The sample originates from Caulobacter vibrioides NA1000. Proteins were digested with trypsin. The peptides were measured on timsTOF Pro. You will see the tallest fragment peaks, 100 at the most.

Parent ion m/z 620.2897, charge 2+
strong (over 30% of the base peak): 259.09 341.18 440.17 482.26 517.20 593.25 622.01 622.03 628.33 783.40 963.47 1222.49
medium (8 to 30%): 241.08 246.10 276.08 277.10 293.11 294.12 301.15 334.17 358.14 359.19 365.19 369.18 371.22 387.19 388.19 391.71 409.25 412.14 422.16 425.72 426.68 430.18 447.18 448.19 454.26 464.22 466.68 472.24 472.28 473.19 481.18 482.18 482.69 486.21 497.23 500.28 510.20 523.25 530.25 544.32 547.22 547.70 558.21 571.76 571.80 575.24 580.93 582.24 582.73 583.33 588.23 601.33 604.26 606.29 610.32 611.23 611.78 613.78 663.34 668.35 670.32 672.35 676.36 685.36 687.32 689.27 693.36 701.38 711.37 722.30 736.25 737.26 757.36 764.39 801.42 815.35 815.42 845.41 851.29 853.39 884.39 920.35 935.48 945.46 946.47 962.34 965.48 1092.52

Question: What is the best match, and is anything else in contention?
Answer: EGSLIQTAYEE 99%

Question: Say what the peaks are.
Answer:
y2-H2O: 259.09
y3: 440.17
b5-H2O: 482.26
b9: 963.47
b6: 628.33
b8-NH3: 783.40
y6-H2O: 722.30
b6-H2O: 610.32
b4-H2O: 369.18
b4: 387.19
b7-H2O: 711.37
y7: 853.39
a5: 472.28
precursor-NH3^2: 611.78
b9-H2O: 945.46
b5: 500.28
b10: 1092.52
y3-H2O: 422.16
y2: 277.10
a3: 246.10
internal-QTA: 301.15
internal-QTAY: 464.22

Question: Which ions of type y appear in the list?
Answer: y2, y3 and y7.

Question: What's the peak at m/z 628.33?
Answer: The peak at m/z 628.33 belongs to b6, i.e. the first 6 residues (EGSLIQ), charge 1+.